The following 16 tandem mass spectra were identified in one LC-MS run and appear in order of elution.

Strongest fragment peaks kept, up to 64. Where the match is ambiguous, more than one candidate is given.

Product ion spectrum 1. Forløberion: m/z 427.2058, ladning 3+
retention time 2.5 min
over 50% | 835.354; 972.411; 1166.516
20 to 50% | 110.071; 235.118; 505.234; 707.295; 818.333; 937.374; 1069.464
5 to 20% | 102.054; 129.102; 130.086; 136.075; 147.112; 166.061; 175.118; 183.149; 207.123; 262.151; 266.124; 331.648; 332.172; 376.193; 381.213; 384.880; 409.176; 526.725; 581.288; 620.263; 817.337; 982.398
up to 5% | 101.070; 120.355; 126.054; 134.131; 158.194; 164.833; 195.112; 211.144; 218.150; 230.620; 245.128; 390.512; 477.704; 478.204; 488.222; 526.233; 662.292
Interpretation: IPPHQSDENSR
How sure: confident
Modifications: none
Molecular formula: C52H82N18O20
Precursor error: +0.2 ppm
Fragment assignments: 101.070 [imm Q], 102.054 [imm E], 110.071 [imm H], 175.118 [y1], 183.149 [a2], 195.112 [internal PP], 207.123 [internal PH-CO], 211.144 [b2], 235.118 [internal PH], 245.128 [y2-NH3], 262.151 [y2], 266.124 [internal HQ], 332.172 [internal PPH], 376.193 [y3], 409.176 [y7-H2O++], 477.704 [y8-H2O++], 478.204 [y8-H2O++ 13C], 505.234 [y4], 526.233 [y9-H2O++], 526.725 [y9-NH3++], 620.263 [y5], 662.292 [internal PPHQSD], 707.295 [y6], 817.337 [y7-H2O], 818.333 [y7-NH3], 835.354 [y7], 972.411 [y8], 1069.464 [y9], 1166.516 [y10]

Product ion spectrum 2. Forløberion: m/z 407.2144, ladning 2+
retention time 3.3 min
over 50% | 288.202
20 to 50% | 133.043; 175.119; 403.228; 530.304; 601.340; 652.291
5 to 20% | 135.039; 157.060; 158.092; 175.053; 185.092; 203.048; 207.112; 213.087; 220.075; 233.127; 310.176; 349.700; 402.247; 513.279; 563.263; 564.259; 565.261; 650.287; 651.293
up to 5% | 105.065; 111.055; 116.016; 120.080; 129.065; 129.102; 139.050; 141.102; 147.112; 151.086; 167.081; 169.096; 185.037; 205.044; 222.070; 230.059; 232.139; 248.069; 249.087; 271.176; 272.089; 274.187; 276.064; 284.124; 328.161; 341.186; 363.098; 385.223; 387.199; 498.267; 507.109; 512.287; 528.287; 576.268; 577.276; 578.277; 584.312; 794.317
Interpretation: DPAQQVR
How sure: confident
Modifications: none
Molecular formula: C33H56N12O12
Precursor error: +0.2 ppm
Fragment assignments: 158.092 [y1-NH3], 175.119 [y1], 185.092 [a2], 213.087 [b2], 274.187 [y2], 284.124 [b3], 328.161 [internal AQQ], 341.186 [y6-NH3++], 349.700 [y6++], 385.223 [y3-NH3], 402.247 [y3], 513.279 [y4-NH3], 530.304 [y4], 584.312 [y5-NH3], 601.340 [y5]

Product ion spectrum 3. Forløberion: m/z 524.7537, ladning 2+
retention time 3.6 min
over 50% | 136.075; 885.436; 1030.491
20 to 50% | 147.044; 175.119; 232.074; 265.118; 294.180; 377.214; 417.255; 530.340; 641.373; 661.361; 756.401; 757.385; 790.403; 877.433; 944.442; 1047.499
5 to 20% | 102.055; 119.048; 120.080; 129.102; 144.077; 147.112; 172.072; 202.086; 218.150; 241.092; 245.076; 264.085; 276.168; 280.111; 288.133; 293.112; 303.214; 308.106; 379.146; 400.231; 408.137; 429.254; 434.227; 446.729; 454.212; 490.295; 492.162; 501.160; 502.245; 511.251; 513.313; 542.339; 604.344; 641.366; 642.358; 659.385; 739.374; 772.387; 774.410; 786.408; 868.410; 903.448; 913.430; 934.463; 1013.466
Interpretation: NGSEGNITTR
How sure: confident
Modifications: none
Molecular formula: C40H69N15O18
Precursor error: -1.6 ppm
Fragment assignments: 102.055 [imm E], 144.077 [a2], 172.072 [b2], 175.119 [y1], 241.092 [b3-H2O], 276.168 [y2], 377.214 [y3], 490.295 [y4], 604.344 [y5], 661.361 [y6], 772.387 [y7-H2O], 790.403 [y7], 877.433 [y8], 934.463 [y9]

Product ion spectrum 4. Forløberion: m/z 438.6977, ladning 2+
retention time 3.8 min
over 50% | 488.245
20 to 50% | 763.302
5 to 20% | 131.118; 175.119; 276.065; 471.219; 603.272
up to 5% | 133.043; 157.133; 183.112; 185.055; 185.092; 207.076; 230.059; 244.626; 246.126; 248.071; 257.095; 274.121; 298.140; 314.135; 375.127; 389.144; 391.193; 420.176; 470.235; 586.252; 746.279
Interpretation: LC[Carbamidomethyl]DPSER
How sure: confident
Modifications: carbamidomethylation on C2
Molecular formula: C34H57N11O14S
Precursor error: +0.1 ppm
Fragment assignments: 133.043 [imm C(cam)], 175.119 [y1], 185.092 [internal PS], 244.626 [y4++], 246.126 [a2], 248.071 [internal C[Carbamidomethyl]D-CO], 274.121 [b2], 276.065 [internal C[Carbamidomethyl]D], 314.135 [internal PSE], 389.144 [b3], 391.193 [y3], 470.235 [y4-H2O], 471.219 [y4-NH3], 488.245 [y4], 586.252 [y5-NH3], 603.272 [y5], 746.279 [y6-NH3], 763.302 [y6]

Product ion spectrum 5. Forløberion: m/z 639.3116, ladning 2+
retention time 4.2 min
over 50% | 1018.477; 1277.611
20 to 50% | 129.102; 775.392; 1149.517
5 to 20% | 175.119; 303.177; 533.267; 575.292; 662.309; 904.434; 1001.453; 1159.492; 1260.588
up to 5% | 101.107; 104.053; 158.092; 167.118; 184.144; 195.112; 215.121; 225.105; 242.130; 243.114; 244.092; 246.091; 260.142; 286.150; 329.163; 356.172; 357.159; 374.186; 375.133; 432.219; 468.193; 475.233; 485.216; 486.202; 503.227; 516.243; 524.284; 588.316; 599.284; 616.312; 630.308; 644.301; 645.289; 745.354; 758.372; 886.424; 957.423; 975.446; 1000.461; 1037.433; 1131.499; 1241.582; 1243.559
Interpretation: KMNELETEQR
How sure: confident
Modifications: none
Molecular formula: C51H88N16O20S
Precursor error: +0.4 ppm
Fragment assignments: 101.107 [a1], 104.053 [imm M], 158.092 [y1-NH3], 175.119 [y1], 242.130 [b2-H2O], 243.114 [b2-NH3], 244.092 [internal NE], 246.091 [internal MN], 260.142 [b2], 286.150 [y2-NH3], 303.177 [y2], 356.172 [b3-H2O], 357.159 [b3-NH3], 374.186 [b3], 375.133 [internal MNE], 432.219 [y3], 475.233 [a4], 485.216 [b4-H2O], 486.202 [b4-NH3], 503.227 [b4], 516.243 [y4-NH3], 533.267 [y4], 588.316 [a5], 599.284 [b5-NH3], 616.312 [b5], 630.308 [parent-H2O++], 644.301 [y5-H2O], 662.309 [y5], 745.354 [b6], 758.372 [y6-NH3], 775.392 [y6], 886.424 [y7-H2O], 904.434 [y7], 957.423 [b8-H2O], 975.446 [b8], 1000.461 [y8-H2O], 1001.453 [y8-NH3], 1018.477 [y8], 1131.499 [y9-H2O], 1149.517 [y9], 1277.611 [parent]

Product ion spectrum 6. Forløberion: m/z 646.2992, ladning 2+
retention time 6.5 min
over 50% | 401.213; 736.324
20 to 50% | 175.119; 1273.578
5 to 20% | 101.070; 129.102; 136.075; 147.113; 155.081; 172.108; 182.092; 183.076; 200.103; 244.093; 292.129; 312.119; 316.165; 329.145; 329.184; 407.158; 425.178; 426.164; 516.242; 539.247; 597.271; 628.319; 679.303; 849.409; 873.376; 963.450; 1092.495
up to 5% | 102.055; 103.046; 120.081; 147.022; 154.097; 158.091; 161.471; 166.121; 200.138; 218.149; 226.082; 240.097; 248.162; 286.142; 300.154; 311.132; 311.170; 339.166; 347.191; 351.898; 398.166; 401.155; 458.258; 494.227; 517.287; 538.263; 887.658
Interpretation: QAENIGYDPER
How sure: confident
Modifications: none
Molecular formula: C54H82N16O21
Precursor error: -0.2 ppm
Fragment assignments: 101.070 [a1], 102.055 [imm E], 136.075 [imm Y], 158.091 [y1-NH3], 172.108 [a2], 175.119 [y1], 182.092 [b2-H2O], 183.076 [b2-NH3], 200.103 [b2], 226.082 [internal EN-H2O], 244.093 [internal EN], 311.132 [b3-H2O], 312.119 [b3-NH3], 329.145 [b3], 401.213 [y3], 425.178 [b4-H2O], 426.164 [b4-NH3], 516.242 [y4], 538.263 [b5-H2O], 539.247 [b5-NH3], 679.303 [y5], 736.324 [y6], 849.409 [y7], 873.376 [b8-H2O], 963.450 [y8], 1092.495 [y9]

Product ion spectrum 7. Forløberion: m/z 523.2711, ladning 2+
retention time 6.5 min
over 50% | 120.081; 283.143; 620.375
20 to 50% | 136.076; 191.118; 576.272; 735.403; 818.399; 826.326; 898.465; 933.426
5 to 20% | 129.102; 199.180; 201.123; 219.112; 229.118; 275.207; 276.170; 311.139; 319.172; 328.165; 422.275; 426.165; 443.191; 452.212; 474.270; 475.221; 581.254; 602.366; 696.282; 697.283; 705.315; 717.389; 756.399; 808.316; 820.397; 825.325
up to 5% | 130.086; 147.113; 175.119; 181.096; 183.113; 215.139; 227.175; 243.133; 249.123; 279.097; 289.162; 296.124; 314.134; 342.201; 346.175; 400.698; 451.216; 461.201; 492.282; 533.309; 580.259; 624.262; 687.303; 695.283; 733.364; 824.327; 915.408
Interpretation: FYDPTFKK
How sure: confident
Modifications: none
Molecular formula: C52H72N10O13
Precursor error: -0.4 ppm
Fragment assignments: 120.081 [imm F], 129.102 [y1-H2O], 130.086 [y1-NH3], 136.076 [imm Y], 147.113 [y1], 249.123 [internal TF], 275.207 [y2], 276.170 [internal FK], 279.097 [internal YD], 283.143 [a2], 296.124 [internal DPT-H2O], 311.139 [b2], 314.134 [internal DPT], 328.165 [internal PTF-H2O], 346.175 [internal PTF], 422.275 [y3], 426.165 [b3], 461.201 [internal DPTF], 474.270 [internal PTFK], 602.366 [y5-H2O], 620.375 [y5], 624.262 [b5], 717.389 [y6-H2O], 735.403 [y6], 898.465 [y7]

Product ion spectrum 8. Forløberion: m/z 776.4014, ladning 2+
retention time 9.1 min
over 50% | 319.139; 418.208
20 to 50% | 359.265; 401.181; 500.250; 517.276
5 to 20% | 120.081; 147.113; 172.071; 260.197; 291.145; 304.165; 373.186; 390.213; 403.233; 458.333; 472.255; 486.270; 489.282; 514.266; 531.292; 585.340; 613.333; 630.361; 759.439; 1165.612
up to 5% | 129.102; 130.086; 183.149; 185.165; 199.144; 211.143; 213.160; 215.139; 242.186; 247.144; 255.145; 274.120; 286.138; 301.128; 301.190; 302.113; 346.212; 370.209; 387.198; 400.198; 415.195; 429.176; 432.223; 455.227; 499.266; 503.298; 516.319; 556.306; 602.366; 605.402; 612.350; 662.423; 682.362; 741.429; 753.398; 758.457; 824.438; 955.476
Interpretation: GDITPLMAAANGGHVK
How sure: probable
Modifications: none
Molecular formula: C66H110N20O21S
Precursor error: +0.5 ppm
Fragment assignments: 129.102 [y1-H2O], 130.086 [y1-NH3], 147.113 [y1], 286.138 [b3], 682.362 [y7], 753.398 [y8], 824.438 [y9], 955.476 [y10], 1165.612 [y12]

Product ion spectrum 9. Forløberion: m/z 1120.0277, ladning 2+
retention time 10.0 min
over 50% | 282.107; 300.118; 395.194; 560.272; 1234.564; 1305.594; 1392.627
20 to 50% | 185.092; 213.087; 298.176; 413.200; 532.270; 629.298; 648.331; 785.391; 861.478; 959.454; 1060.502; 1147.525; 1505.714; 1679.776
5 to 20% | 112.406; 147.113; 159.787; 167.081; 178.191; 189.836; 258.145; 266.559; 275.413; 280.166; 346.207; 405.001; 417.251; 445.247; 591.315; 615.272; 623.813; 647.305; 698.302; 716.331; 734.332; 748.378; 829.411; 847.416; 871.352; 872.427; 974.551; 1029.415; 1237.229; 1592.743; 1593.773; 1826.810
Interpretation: DPSLFSSLSASSTSSHGSSAAQK
How sure: confident
Modifications: none
Molecular formula: C92H147N27O38
Precursor error: +0.4 ppm
Fragment assignments: 147.113 [y1], 185.092 [a2], 213.087 [b2], 258.145 [y2-NH3], 280.166 [internal PSL-H2O], 282.107 [b3-H2O], 298.176 [internal PSL], 300.118 [b3], 346.207 [y3], 395.194 [b4-H2O], 413.200 [b4], 417.251 [y4], 445.247 [internal PSLF], 560.272 [b5], 591.315 [y6], 629.298 [b6-H2O], 647.305 [b6], 648.331 [y7], 716.331 [b7-H2O], 734.332 [b7], 785.391 [y8], 829.411 [b8-H2O], 847.416 [b8], 872.427 [y9], 959.454 [y10], 1060.502 [y11], 1147.525 [y12], 1234.564 [y13], 1305.594 [y14], 1392.627 [y15], 1505.714 [y16], 1592.743 [y17], 1679.776 [y18]

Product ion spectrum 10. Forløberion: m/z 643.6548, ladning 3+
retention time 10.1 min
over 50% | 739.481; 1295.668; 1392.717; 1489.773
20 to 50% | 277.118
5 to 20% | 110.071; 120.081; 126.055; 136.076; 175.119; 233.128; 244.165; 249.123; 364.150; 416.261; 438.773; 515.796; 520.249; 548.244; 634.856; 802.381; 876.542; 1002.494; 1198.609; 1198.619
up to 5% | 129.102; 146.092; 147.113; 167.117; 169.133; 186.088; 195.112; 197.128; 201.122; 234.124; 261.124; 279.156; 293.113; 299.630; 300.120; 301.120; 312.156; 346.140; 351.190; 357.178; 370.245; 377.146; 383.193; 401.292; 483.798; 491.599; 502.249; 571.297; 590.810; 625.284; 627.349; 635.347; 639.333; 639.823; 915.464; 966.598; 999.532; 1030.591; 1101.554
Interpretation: FEYPPPPVSLGSSSHTAR
How sure: confident
Modifications: none
Molecular formula: C87H129N23O27
Precursor error: -0.1 ppm
Fragment assignments: 110.071 [imm H], 120.081 [imm F], 136.076 [imm Y], 167.117 [internal PP-CO], 169.133 [internal PV-CO], 175.119 [y1], 195.112 [internal PP], 197.128 [internal PV], 201.122 [internal SL], 233.128 [internal YP-CO], 234.124 [y4-NH3++], 249.123 [a2], 261.124 [internal YP], 277.118 [b2], 293.113 [internal EY], 571.297 [y5], 590.810 [y12-H2O++], 639.333 [y13-H2O++], 639.823 [y13-NH3++], 802.381 [y8], 915.464 [y9], 1002.494 [y10], 1101.554 [y11], 1198.619 [y12], 1295.668 [y13], 1392.717 [y14], 1489.773 [y15]

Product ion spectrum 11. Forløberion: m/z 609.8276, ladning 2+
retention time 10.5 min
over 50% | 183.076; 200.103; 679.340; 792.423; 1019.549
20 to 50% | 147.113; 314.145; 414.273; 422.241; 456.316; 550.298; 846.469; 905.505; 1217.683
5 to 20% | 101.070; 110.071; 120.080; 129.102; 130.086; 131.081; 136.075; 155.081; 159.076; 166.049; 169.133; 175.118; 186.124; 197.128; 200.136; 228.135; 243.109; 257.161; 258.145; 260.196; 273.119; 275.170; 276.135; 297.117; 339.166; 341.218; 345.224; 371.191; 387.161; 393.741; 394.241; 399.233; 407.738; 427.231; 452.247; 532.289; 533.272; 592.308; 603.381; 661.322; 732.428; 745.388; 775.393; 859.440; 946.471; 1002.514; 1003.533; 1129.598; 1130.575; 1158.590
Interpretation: AQNLLEQFQK
How sure: confident
Modifications: none
Molecular formula: C54H87N15O17
Precursor error: +0.2 ppm
Fragment assignments: 101.070 [imm Q], 120.080 [imm F], 129.102 [y1-H2O], 130.086 [y1-NH3], 147.113 [y1], 183.076 [b2-NH3], 200.103 [b2], 228.135 [internal NL], 243.109 [internal QN], 257.161 [y2-H2O], 258.145 [y2-NH3], 275.170 [y2], 276.135 [internal QF], 297.117 [b3-NH3], 314.145 [b3], 341.218 [internal NLL], 371.191 [internal LEQ], 399.233 [a4], 422.241 [y3], 427.231 [b4], 532.289 [y4-H2O], 533.272 [y4-NH3], 550.298 [y4], 679.340 [y5], 775.393 [y6-NH3], 792.423 [y6], 905.505 [y7], 1002.514 [y8-NH3], 1019.549 [y8], 1129.598 [y9-H2O], 1130.575 [y9-NH3]

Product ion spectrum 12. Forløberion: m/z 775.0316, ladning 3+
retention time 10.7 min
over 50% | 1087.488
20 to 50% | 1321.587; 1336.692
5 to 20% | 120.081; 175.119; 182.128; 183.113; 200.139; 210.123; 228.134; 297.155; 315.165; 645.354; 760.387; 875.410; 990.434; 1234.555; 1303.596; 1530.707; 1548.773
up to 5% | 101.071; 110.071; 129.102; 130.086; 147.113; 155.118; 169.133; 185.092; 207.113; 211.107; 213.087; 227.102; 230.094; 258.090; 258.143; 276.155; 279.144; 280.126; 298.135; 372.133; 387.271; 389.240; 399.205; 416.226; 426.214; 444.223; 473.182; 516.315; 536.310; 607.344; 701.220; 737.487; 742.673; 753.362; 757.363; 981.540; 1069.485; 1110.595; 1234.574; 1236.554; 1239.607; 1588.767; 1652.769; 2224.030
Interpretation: VPC[Carbamidomethyl]NTVFGSQHQM[Oxidation]DVAFLEK
How sure: probable
Modifications: carbamidomethylation on C3 and oxidation on M13
Molecular formula: C101H155N27O32S2
Precursor error: -1.9 ppm
Fragment assignments: 101.071 [imm Q], 110.071 [imm H], 120.081 [imm F], 129.102 [y1-H2O], 130.086 [y1-NH3], 147.113 [y1], 169.133 [a2], 258.143 [y2-H2O], 276.155 [y2], 389.240 [y3], 536.310 [y4], 607.344 [y5], 753.362 [y13++], 875.410 [b8], 1652.769 [y14], 2224.030 [y19]

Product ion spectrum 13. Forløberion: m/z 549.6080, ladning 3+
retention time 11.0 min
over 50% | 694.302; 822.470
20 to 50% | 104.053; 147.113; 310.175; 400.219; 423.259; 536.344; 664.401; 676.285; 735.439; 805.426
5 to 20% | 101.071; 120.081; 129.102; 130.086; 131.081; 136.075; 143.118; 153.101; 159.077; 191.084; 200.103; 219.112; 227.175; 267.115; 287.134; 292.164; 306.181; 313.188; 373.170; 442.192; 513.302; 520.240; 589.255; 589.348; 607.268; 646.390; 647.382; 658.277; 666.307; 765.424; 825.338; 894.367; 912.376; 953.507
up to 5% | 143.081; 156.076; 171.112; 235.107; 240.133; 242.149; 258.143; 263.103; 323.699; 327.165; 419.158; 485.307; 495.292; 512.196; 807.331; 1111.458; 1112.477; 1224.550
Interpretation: KEDFSSMSAQLLYK
How sure: confident
Modifications: none
Molecular formula: C73H115N17O24S
Precursor error: +0.0 ppm
Fragment assignments: 101.071 [imm Q], 104.053 [imm M], 120.081 [imm F], 129.102 [y1-H2O], 130.086 [y1-NH3], 131.081 [internal SA-CO], 136.075 [imm Y], 147.113 [y1], 159.077 [internal SA], 200.103 [internal AQ], 227.175 [internal LL], 235.107 [internal FS], 240.133 [b2-H2O], 242.149 [internal QL], 258.143 [b2], 263.103 [internal DF], 287.134 [internal SAQ], 292.164 [y2-H2O], 310.175 [y2], 313.188 [internal AQL], 373.170 [b3], 400.219 [internal SAQL], 423.259 [y3], 520.240 [b4], 536.344 [y4], 589.255 [b5-H2O], 607.268 [b5], 647.382 [y5-NH3], 664.401 [y5], 666.307 [a6], 676.285 [b6-H2O], 694.302 [b6], 735.439 [y6], 807.331 [b7-H2O], 822.470 [y7], 825.338 [b7], 894.367 [b8-H2O], 912.376 [b8], 953.507 [y8], 1111.458 [b10], 1224.550 [b11]

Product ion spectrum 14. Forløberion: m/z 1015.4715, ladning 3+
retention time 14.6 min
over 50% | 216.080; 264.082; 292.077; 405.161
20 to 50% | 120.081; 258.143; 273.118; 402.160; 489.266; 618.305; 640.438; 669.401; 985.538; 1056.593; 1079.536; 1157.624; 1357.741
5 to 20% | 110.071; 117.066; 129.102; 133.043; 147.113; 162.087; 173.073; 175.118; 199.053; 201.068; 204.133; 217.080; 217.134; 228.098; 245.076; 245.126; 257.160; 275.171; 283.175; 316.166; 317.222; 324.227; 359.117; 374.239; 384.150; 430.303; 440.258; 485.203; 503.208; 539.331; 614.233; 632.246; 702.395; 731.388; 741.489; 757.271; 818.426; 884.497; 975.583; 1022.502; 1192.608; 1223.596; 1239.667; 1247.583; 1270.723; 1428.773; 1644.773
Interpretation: C[Carbamidomethyl]MLFSSALVSSHSDNESLGGFSIEDVQK
How sure: probable
Modifications: carbamidomethylation on C1
Molecular formula: C129H202N34O47S2
Precursor error: +0.8 ppm
Fragment assignments: 110.071 [imm H], 120.081 [imm F], 129.102 [y1-H2O], 133.043 [a1], 147.113 [y1], 257.160 [y2-H2O], 258.143 [y2-NH3], 264.082 [a2], 275.171 [y2], 292.077 [b2], 359.117 [internal DNE], 374.239 [y3], 405.161 [b3], 489.266 [y4], 618.305 [y5], 731.388 [y6], 818.426 [y7], 1022.502 [y9], 1079.536 [y10], 1192.608 [y11]

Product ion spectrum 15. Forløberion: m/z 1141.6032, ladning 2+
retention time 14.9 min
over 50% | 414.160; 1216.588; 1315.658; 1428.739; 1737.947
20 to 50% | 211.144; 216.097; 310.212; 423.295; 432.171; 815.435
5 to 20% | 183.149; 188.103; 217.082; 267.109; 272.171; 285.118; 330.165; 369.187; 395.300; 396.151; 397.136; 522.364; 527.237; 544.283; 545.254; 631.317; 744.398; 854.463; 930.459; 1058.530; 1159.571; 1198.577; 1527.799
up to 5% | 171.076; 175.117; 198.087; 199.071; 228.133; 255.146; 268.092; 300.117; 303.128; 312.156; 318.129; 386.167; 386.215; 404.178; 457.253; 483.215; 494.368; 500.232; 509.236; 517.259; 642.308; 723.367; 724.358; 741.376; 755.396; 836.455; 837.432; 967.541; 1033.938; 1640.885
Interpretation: NTSEIPLVLVGTQDAISSANPR
How sure: confident
Modifications: none
Molecular formula: C97H164N28O35
Precursor error: +0.2 ppm
Fragment assignments: 175.117 [y1], 183.149 [internal IP-CO], 188.103 [a2], 198.087 [b2-H2O], 199.071 [b2-NH3], 211.144 [internal IP], 216.097 [b2], 217.082 [internal SE], 255.146 [y2-NH3], 272.171 [y2], 285.118 [b3-H2O], 300.117 [internal TSE-H2O], 303.128 [b3], 310.212 [internal PLV], 312.156 [internal SEI-H2O], 318.129 [internal TSE], 330.165 [internal SEI], 369.187 [y3-NH3], 386.215 [y3], 404.178 [a4], 414.160 [b4-H2O], 423.295 [internal IPLV], 432.171 [b4], 457.253 [y4], 517.259 [a5], 522.364 [internal PLVLV], 527.237 [b5-H2O], 544.283 [y5], 545.254 [b5], 631.317 [y6], 642.308 [b6], 744.398 [y7], 755.396 [b7], 815.435 [y8], 836.455 [b8-H2O], 837.432 [b8-NH3], 854.463 [b8], 930.459 [y9], 967.541 [b9], 1058.530 [y10], 1159.571 [y11], 1198.577 [y12-H2O], 1216.588 [y12], 1315.658 [y13], 1428.739 [y14], 1527.799 [y15], 1640.885 [y16], 1737.947 [y17]

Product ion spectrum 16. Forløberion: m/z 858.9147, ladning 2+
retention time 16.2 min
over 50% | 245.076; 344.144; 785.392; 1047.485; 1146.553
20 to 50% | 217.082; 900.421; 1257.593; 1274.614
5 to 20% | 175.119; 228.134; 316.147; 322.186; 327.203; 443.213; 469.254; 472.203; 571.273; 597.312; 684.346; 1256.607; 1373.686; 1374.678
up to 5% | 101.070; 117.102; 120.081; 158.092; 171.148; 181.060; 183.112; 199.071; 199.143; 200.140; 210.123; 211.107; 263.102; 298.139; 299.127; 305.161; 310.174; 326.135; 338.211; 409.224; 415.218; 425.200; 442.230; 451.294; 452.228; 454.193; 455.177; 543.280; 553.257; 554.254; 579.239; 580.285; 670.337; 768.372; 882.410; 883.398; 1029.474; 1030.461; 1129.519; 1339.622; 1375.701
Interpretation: DEVVQVFDTSQFFR
How sure: confident
Modifications: none
Molecular formula: C78H113N19O25
Precursor error: -0.4 ppm
Fragment assignments: 101.070 [imm Q], 120.081 [imm F], 158.092 [y1-NH3], 171.148 [internal VV-CO], 175.119 [y1], 199.143 [internal VV], 200.140 [internal VQ-CO], 217.082 [a2], 228.134 [internal VQ], 245.076 [b2], 263.102 [internal FD], 305.161 [y2-NH3], 316.147 [a3], 322.186 [y2], 326.135 [b3-H2O], 327.203 [internal VVQ], 344.144 [b3], 415.218 [a4], 425.200 [b4-H2O], 443.213 [b4], 452.228 [y3-NH3], 469.254 [y3], 553.257 [b5-H2O], 571.273 [b5], 580.285 [y4-NH3], 597.312 [y4], 670.337 [b6], 684.346 [y5], 768.372 [y6-NH3], 785.392 [y6], 882.410 [y7-H2O], 883.398 [y7-NH3], 900.421 [y7], 1029.474 [y8-H2O], 1030.461 [y8-NH3], 1047.485 [y8], 1129.519 [y9-NH3], 1146.553 [y9], 1256.607 [y10-H2O], 1257.593 [y10-NH3], 1274.614 [y10], 1373.686 [y11], 1374.678 [y11 13C]

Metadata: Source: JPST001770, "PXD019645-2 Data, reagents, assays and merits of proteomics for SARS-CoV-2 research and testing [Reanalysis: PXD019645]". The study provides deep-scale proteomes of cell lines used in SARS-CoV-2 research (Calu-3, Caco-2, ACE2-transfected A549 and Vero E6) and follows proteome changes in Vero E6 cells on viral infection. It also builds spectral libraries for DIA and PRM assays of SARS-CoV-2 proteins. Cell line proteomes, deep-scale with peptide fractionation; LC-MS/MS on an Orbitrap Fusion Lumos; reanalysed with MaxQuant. Proteins were subjected to digestion with trypsin. Tandem mass spectra were obtained on Orbitrap Fusion Lumos.